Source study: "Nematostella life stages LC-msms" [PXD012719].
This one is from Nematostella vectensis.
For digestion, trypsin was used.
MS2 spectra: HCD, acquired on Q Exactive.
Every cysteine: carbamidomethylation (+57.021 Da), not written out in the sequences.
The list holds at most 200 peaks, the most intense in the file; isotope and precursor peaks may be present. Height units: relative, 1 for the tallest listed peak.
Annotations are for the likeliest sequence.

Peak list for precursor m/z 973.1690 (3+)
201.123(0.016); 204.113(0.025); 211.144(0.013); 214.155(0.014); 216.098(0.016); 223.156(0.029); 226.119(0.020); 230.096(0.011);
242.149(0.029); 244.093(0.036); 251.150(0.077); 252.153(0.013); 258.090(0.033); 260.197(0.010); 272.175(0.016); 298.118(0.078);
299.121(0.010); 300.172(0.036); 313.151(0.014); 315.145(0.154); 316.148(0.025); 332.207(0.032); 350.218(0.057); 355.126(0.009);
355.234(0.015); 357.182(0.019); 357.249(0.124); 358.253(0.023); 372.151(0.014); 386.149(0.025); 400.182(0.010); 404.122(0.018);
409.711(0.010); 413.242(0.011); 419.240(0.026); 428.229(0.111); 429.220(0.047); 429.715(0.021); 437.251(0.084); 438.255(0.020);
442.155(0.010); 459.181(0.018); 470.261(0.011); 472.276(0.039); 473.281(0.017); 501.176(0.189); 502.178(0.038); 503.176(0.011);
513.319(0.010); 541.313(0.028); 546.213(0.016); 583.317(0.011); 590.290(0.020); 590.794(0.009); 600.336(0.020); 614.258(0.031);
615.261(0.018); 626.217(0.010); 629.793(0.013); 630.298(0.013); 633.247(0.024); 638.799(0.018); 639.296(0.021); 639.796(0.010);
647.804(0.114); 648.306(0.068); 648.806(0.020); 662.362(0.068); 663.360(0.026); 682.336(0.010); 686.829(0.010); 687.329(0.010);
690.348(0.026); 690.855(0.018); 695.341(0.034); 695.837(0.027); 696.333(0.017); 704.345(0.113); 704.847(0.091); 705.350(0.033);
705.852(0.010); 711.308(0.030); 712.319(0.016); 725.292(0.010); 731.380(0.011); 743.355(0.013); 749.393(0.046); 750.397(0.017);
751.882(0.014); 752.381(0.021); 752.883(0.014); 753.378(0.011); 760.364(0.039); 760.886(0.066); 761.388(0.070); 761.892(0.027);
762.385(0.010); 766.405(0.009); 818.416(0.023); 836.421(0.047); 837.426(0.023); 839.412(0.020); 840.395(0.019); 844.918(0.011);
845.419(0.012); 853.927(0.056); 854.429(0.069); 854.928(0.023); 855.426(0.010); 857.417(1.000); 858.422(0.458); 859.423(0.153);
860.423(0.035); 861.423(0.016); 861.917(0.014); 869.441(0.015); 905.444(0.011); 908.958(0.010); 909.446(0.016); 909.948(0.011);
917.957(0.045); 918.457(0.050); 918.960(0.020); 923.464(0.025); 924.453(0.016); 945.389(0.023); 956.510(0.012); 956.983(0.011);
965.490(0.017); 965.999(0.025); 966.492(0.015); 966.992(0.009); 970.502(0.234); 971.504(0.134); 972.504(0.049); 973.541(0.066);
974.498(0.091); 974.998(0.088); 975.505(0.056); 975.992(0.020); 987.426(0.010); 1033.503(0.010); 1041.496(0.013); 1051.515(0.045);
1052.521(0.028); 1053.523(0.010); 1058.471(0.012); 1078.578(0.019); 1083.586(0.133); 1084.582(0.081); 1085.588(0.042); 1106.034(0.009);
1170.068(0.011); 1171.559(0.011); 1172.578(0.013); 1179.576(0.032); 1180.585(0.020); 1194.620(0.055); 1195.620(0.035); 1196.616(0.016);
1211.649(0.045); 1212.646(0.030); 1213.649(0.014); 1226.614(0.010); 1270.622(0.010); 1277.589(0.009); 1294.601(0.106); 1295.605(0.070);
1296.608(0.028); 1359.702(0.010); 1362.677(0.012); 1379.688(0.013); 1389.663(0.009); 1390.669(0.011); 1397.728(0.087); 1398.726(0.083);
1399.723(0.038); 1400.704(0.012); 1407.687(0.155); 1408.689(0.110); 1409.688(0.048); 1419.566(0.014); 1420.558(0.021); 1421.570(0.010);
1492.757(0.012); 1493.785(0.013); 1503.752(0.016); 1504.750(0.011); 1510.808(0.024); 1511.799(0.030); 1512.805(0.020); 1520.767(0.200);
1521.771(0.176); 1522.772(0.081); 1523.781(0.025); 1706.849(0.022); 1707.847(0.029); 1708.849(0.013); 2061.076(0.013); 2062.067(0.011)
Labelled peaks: y7 = 857.417; y7 13C = 858.422; y8 = 970.502; b14 = 1520.767; internal-PCQD = 501.176; b14 13C = 1521.771; b13 = 1407.687; internal-WQ = 315.145; y7 13C2 = 859.423; y8 13C = 971.504; y9 = 1083.586; y3 = 357.249; b12++ = 647.804; b13++ = 704.345; internal-IWQ = 428.229; b13 13C = 1408.689; b12 = 1294.601; b13++ 13C = 704.847; y11 = 1397.728; b4 = 437.251; y11 13C = 1398.726; b14 13C2 = 1522.772; y9 13C = 1084.582; b2 = 251.150; b12 13C = 1295.605; b14++ 13C = 761.388; b15++ 13C = 854.429; b6 = 662.362; b12++ 13C = 648.306; b14++ = 760.886; b3 = 350.218; b15++ = 853.927; y10-NH3 = 1194.620; b16++ 13C = 918.457; y8 13C2 = 972.504; b13 13C2 = 1409.688; b8 = 836.421; b7 = 749.393; b16++ = 917.957; y10 = 1211.649; b10 = 1051.515; y9 13C2 = 1085.588; y4 = 472.276; y6 = 760.364; y11 13C2 = 1399.723; internal-PCQD 13C = 502.178; internal-QD = 244.093; internal-IW = 300.172; y10-NH3 13C = 1195.620; y7 13C3 = 860.423; b13-H2O++ = 695.341; b13++ 13C2 = 705.350; internal-PC = 258.090; b11 = 1179.576; b3-H2O = 332.207; y12 13C = 1511.799; y10 13C = 1212.646; internal-PCQDPL = 711.308; a2 = 223.156; b15 13C = 1707.847; internal-QL = 242.149; b10 13C = 1052.521; b12 13C2 = 1296.608; internal-IIWQ = 541.313; b13-H2O++ 13C = 695.837; b14++ 13C2 = 761.892; b6 13C = 663.360; b4-H2O = 419.240; internal-WQ 13C = 316.148; b14 13C3 = 1523.781; b9 = 923.464; b17-H2O++ 13C = 965.999; internal-PCQ = 386.149; y12 = 1510.808; b8-H2O = 818.416; y3 13C = 358.253; b15++ 13C2 = 854.928; b8 13C = 837.426; b15 = 1706.849; b12-NH3++ = 639.296; b14-NH3++ = 752.381; b16++ 13C2 = 918.960; internal-PQ = 226.119; y7-H2O = 839.412; y12 13C2 = 1512.805; b11++ = 590.290; y5 = 600.336; b4 13C = 438.255; b12++ 13C2 = 648.806; b11 13C = 1180.585; y7-NH3 = 840.395; b12-H2O++ = 638.799; internal-SQQD = 459.181; internal-CQD = 404.122; b13-H2O++ 13C2 = 696.333; b7 13C = 750.397; y4 13C = 473.281; b17-H2O++ = 965.490; b14-NH3 = 1503.752; internal-IW-CO = 272.175; internal-QS = 216.098; y10-NH3 13C2 = 1196.616; b16-NH3++ = 909.446; internal-QLI = 355.234; internal-QQD = 372.151; internal-SPQ = 313.151; internal-QL-CO = 214.155; y10 13C2 = 1213.649; b14-H2O++ = 751.882; b14-NH3++ 13C = 752.883; b2 13C = 252.153; b15 13C2 = 1708.849; a13 = 1379.688; internal-IP = 211.144; b18 = 2061.076; y12-NH3 = 1493.785; b15-H2O++ 13C = 845.419; internal-QDII = 470.261; b18 13C = 2062.067; b9-H2O = 905.444; b14-NH3 13C = 1504.750; b16-NH3++ 13C = 909.948; b13-NH3 = 1390.669; internal-PCQD 13C2 = 503.176; b7-H2O = 731.380; b14-NH3++ 13C2 = 753.378; b15-H2O++ = 844.918; internal-PC-CO = 230.096; internal-SPQS = 400.182; y2 = 260.197; b8-H2O++ = 409.711; b13++ 13C3 = 705.852; b15++ 13C3 = 855.426; b10 13C2 = 1053.523; b12-NH3++ 13C = 639.796; b10-H2O = 1033.503; b16-H2O++ = 908.958; b13-H2O = 1389.663; b11++ 13C = 590.794
Possible identities:
- HLVSPQSSSQQDIIWQLIPCQDPLK: confident
Chemical formula: C129H205N35O40S; Error: +1.6 ppm; Cleavages seen: 21 of 24; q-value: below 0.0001; From protein: Death domain-containing protein (NEMVEDRAFT_v1g237924, A7RFT1); Order taken from the database: H1-L2, P5-Q6, L24-K25